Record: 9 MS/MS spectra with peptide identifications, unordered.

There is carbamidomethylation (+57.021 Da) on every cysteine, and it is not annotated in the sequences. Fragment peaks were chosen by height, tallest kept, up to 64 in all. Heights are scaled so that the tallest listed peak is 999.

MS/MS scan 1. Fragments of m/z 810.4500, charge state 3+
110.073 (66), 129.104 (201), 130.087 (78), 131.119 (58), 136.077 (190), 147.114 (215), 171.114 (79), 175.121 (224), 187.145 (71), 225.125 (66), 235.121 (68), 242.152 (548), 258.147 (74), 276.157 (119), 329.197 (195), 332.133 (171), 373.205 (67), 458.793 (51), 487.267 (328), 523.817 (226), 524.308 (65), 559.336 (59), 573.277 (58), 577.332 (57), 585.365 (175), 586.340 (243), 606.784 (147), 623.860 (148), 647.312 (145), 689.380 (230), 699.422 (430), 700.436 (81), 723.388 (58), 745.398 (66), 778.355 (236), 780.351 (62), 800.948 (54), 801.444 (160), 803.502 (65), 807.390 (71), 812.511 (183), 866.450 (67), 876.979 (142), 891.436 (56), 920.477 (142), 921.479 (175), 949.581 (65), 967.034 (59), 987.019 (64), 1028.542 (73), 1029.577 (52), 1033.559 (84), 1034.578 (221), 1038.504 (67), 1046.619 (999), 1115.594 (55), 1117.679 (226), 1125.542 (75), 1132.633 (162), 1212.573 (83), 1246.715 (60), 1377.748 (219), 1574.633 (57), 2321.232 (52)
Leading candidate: VRAEVQKLQMEAPHIIVGTPGR
Match confidence: fairly confident, 90%
Peak identities:
110.073: imm(H)
175.121: y1
235.121: internal PH
242.152: internal LQ
258.147: internal VGT
329.197: y3
332.133: internal MEA
487.267: y5
523.817: y10++
559.336: y11++
586.340: y6
623.860: y12++
689.380: y13++
699.422: y7
800.948: y15-H2O++
801.444: y15-NH3++
812.511: y8
949.581: y9
1046.619: y10
1117.679: y11
1246.715: y12
1377.748: y13

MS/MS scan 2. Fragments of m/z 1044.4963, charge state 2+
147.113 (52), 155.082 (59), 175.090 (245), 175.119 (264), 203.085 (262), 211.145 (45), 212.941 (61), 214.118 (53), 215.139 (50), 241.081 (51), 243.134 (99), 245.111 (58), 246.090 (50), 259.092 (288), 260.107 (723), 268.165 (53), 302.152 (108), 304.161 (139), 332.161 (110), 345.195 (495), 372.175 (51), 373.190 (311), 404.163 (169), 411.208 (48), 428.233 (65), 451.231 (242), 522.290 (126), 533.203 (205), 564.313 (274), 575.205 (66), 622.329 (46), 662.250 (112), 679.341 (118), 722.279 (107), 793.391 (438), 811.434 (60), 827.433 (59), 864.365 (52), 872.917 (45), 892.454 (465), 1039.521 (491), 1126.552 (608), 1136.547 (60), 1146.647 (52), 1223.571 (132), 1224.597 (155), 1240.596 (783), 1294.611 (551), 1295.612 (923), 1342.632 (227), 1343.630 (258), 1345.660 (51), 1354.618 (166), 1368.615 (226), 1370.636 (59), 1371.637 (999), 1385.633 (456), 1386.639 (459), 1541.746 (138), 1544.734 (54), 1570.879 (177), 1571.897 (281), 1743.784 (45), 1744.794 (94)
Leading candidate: [+42.0106]-SSKAMGIMNSFVNDIFER
Match confidence: fairly confident, 95%
Alternative assignments: SSK[+42.0106]AMGIMNSFVNDIFER (doubtful, 5%)
Localization is not certain.
Peak identities under the best match:
175.090: internal AM-CO
175.119: y1
203.085: internal AM
214.118: internal VN
246.090: internal MN
260.107: internal AMG
302.152: internal MGI
304.161: y2
373.190: internal AMGI
451.231: y3
564.313: y4
679.341: y5
793.391: y6
892.454: y7
1039.521: y8
1126.552: y9
1223.571: y10-NH3
1240.596: y10
1295.612: b12
1354.618: y11-NH3
1371.637: y11
1541.746: y13

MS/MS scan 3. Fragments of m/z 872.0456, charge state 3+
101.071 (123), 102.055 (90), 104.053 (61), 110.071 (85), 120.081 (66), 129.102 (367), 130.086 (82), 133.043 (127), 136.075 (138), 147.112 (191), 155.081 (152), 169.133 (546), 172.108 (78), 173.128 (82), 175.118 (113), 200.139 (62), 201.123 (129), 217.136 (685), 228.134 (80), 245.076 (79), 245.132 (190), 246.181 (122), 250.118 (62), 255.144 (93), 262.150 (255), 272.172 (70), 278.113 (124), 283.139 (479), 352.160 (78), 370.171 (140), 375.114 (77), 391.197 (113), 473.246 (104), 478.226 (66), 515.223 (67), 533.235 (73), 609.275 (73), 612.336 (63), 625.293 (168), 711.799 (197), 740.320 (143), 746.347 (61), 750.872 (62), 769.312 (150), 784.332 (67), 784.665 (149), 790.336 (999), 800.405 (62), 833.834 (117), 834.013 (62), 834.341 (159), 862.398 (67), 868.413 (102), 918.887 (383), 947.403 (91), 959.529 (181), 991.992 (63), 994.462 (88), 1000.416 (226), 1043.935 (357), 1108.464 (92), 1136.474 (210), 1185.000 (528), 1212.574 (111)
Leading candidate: IMPGQSYGLEDGSCSYKDFSESR with an M+1 precursor
Match confidence: fairly confident, 90%
Peak identities:
101.071: imm(Q)
102.055: imm(E)
104.053: imm(M)
120.081: imm(F)
133.043: imm(C(cam))
136.075: imm(Y)
155.081: internal PG
175.118: y1
217.136: a2
245.076: internal ED
245.132: b2
262.150: y2
283.139: internal PGQ
370.171: internal PGQS
391.197: y3
478.226: y4
533.235: internal PGQSY
625.293: y5
711.799: y12++
740.320: y6
769.312: y13++
790.336: y21+++
833.834: y14++
834.013: y22+++
834.341: y22+++ 13C
868.413: y7
918.887: y16++
1000.416: y17++
1043.935: y18++
1136.474: y20++
1185.000: y21++

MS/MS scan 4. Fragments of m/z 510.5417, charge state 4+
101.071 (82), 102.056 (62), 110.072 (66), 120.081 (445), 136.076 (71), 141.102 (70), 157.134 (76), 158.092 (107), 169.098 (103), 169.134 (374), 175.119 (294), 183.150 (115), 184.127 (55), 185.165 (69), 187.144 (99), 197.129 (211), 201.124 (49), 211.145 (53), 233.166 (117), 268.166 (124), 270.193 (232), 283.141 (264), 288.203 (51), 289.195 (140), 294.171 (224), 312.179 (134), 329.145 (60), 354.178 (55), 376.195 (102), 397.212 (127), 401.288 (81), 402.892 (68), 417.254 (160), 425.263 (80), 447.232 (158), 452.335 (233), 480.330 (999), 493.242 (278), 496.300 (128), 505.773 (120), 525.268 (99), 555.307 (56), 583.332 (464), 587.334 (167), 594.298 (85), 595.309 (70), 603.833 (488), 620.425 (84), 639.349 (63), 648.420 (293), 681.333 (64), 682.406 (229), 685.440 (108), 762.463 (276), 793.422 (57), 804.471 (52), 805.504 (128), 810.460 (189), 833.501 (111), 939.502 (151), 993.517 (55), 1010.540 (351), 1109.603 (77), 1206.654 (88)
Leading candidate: RIPLPANAPVAEQVSALHR
Match confidence: confident, 99%
Peak identities:
101.071: imm(Q)
102.056: imm(E)
110.072: imm(H)
141.102: internal PA-CO
158.092: y1-NH3
169.098: internal PA
169.134: internal PV-CO
175.119: y1
183.150: internal IP-CO
184.127: b3++
197.129: internal PV
211.145: internal IP
268.166: internal APV
270.193: b2
283.141: internal PAN
289.195: b5++
312.179: y2
329.145: internal AEQ
354.178: internal PANA
397.212: internal PVAE
402.892: y11+++
417.254: b8++
425.263: y3
452.335: a4
480.330: b4
496.300: y4
505.773: y9++
525.268: internal PVAEQ
555.307: y10++
583.332: y5
603.833: y11++
620.425: a6
639.349: y12++
648.420: b6
682.406: y6
762.463: b7
805.504: a8
810.460: y7
833.501: b8
939.502: y8
993.517: y9-NH3
1010.540: y9
1109.603: y10
1206.654: y11

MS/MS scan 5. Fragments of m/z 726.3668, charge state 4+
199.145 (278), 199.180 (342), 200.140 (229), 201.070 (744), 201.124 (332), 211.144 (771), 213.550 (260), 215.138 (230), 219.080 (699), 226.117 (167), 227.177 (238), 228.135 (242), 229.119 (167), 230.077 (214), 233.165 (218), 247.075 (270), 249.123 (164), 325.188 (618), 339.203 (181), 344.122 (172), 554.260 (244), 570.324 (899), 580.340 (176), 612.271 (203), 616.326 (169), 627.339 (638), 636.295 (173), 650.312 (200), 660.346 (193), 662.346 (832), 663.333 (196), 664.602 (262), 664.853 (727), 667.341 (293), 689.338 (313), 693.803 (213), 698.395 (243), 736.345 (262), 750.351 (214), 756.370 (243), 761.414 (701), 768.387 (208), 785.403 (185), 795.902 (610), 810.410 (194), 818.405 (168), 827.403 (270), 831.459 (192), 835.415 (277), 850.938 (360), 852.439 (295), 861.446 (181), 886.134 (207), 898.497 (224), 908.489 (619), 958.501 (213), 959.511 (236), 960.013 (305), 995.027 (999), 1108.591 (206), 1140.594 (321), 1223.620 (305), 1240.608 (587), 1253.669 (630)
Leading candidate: MDPLNDNIATLLHQSSDKFVSELWK with an M+1 precursor
Match confidence: fairly confident, 85%
Alternative assignments: something else (doubtful, 15%)
Peak identities:
219.080: a2
247.075: b2
325.188: internal PLN
344.122: b3
554.260: internal PLNDN
662.346: y5
663.333: y11++
664.602: y23++++
664.853: y23++++ 13C
667.341: internal PLNDNI
761.414: y6
795.902: y13++
852.439: y14++
908.489: y7
959.511: y16++
960.013: y16++ 13C
995.027: y17++
1108.591: y19++

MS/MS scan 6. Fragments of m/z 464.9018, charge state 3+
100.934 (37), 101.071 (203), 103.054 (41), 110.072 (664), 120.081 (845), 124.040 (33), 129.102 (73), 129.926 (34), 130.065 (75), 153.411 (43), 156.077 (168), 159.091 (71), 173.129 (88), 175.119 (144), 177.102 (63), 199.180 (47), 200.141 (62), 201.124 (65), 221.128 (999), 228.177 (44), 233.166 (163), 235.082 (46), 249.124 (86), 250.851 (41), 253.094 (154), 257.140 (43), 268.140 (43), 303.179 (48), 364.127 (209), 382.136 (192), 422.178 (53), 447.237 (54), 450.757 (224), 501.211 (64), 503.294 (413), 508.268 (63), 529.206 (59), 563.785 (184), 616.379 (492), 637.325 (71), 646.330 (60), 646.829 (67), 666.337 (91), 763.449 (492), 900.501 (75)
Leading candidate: TFEDHFLSLQR
Match confidence: confident, 99%
Peak identities:
101.071: imm(Q)
110.072: imm(H)
120.081: imm(F)
173.129: internal LS-CO
175.119: y1
201.124: internal LS
221.128: a2
249.124: b2
253.094: internal DH
303.179: y2
364.127: internal EDH-H2O
382.136: internal EDH
450.757: y7++
503.294: y4
508.268: y8++
529.206: internal FEDH
563.785: y9-H2O++
616.379: y5
637.325: y10-H2O++
646.330: y10++
646.829: y10++ 13C
763.449: y6
900.501: y7

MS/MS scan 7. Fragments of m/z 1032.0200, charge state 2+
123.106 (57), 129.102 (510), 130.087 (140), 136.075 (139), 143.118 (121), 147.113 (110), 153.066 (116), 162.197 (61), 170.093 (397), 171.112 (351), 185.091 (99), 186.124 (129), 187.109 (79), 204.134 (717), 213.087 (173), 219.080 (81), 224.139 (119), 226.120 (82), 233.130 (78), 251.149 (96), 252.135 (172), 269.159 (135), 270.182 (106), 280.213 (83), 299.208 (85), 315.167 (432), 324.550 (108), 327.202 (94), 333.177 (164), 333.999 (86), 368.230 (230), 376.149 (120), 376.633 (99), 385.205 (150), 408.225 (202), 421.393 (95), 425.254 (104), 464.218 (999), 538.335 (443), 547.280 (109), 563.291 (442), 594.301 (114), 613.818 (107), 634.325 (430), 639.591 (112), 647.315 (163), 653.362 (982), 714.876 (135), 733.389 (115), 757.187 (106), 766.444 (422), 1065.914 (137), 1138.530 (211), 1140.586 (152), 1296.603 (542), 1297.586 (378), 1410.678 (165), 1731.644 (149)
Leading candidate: [+42.0106]-AVVGIDLGTTNSCVAVMEGK
Match confidence: fairly confident, 90%
Peak identities:
129.102: y1-H2O
130.087: y1-NH3
147.113: y1
186.124: y2-H2O
187.109: y2-NH3
204.134: y2
270.182: internal VGI
315.167: y3-H2O
333.177: y3
385.205: internal VGID
464.218: y4
563.291: y5
634.325: y6
733.389: y7
1296.603: y12

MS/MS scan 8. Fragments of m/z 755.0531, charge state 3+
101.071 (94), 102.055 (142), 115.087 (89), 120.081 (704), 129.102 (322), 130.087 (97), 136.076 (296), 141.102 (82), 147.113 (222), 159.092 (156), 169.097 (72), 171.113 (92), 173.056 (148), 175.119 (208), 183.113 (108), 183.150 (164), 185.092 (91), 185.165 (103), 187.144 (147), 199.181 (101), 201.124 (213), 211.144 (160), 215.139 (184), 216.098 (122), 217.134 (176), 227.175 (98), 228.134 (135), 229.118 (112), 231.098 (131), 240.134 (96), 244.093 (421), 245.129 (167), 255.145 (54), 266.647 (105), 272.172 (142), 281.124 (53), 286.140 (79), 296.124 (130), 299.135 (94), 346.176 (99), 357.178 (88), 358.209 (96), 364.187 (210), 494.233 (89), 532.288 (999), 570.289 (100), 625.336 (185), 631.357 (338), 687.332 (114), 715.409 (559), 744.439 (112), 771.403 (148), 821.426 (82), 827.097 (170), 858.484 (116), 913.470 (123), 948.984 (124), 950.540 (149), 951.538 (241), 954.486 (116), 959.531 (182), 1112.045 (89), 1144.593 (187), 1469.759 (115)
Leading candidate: DGALNVDLTEFQTNLVPYPR with an M+1 precursor
Match confidence: fairly confident, 90%
Peak identities:
101.071: imm(Q)
102.055: imm(E)
120.081: imm(F)
136.076: imm(Y)
173.056: b2
175.119: y1
216.098: a3
244.093: b3
255.145: y2-NH3
266.647: y4++
272.172: y2
357.178: b4
532.288: y4
570.289: b6
631.357: y5
744.439: y6
858.484: y7
959.531: y8

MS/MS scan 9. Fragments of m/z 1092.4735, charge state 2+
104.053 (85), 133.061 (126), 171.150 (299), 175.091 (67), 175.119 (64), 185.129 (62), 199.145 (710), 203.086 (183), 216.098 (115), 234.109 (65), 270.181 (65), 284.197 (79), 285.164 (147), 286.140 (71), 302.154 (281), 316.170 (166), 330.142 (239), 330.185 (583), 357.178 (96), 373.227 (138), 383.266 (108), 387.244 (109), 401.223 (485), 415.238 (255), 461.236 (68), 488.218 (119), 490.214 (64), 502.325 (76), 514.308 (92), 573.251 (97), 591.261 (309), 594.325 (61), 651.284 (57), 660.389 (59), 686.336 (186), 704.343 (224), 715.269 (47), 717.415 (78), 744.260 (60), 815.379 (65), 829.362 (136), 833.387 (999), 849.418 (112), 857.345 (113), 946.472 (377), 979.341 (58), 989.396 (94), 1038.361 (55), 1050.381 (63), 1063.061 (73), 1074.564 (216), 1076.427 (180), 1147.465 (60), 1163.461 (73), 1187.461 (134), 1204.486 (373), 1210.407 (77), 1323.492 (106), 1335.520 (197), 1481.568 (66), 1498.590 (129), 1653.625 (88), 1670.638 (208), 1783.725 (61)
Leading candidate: VVMALGDYMGASCHACIGGTN
Match confidence: confident, 99%
Peak identities:
104.053: imm(M)
133.061: y1
171.150: a2
175.091: internal MA-CO
185.129: internal AL
199.145: b2
203.086: internal MA
216.098: y2-H2O
234.109: y2
286.140: internal LGD
302.154: internal VMA
316.170: internal MAL
330.142: y4-H2O
330.185: b3
357.178: internal ALGD
373.227: a4
401.223: b4
415.238: internal VMAL
461.236: y5
514.308: b5
829.362: y8
849.418: b8
989.396: y9
1076.427: y10
1147.465: y11
1187.461: y12-NH3
1204.486: y12
1335.520: y13
1481.568: y14-NH3
1498.590: y14
1653.625: y16-NH3
1670.638: y16
1783.725: y17

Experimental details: Species of origin: Homo sapiens. Fragmentation by HCD.